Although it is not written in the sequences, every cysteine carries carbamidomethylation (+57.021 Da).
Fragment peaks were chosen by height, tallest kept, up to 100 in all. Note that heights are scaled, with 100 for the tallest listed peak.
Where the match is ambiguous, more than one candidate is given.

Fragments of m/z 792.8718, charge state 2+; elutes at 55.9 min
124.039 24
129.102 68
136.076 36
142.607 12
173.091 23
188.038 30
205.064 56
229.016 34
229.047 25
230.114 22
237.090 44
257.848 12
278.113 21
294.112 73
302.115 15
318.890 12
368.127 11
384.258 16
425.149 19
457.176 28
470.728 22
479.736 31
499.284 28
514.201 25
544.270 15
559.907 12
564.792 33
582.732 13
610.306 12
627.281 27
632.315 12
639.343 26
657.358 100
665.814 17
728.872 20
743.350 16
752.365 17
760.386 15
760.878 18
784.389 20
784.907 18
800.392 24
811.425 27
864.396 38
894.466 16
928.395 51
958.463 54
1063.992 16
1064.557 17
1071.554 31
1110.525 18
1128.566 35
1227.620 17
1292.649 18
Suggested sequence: KAALDGTPGM(+15.99)IGYGM(+15.99)A [firm]
Mods: oxidation on M10 and oxidation on M15
Formula: C67H109N17O23S2
Calculated mass: 1583.7324 Da
Error: -2.1 ppm
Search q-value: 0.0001
Species: Homo sapiens
Neutral mass: 1583.729 Da
Labelled peaks: y2 (237.090), y3 (294.112), y4 (457.176), y5 (514.201), y6 (627.281), y9 (928.395), b4 (384.258), b5 (499.284), b7 (657.358), b9 (811.425), b10 (958.463), b10^2 (479.736), b11 (1071.554), b12 (1128.566), b12^2 (564.792), y2-CH4SO (173.091), y3-CH4SO (230.114), y9-CH4SO (864.396), b7-H2O (639.343), b10-CH4SO (894.466), b10-H2O^2 (470.728), b14-H2O^2 (665.814), precursor-CH4SO^2 (760.878), internal-GM(+15.99) (205.064), internal-GYG (278.113), internal-PGM(+15.99) (302.115), internal-YGM(+15.99) (368.127), internal-GYGM(+15.99) (425.149), immonium Y (136.076)

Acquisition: This sample is of Homo sapiens origin. Experimental condition: material: frontal cortex; clinical group: Alzheimer's disease. The digestion used Lys-N. For these measurements the instrument was Orbitrap Eclipse and fragmentation was done by HCD.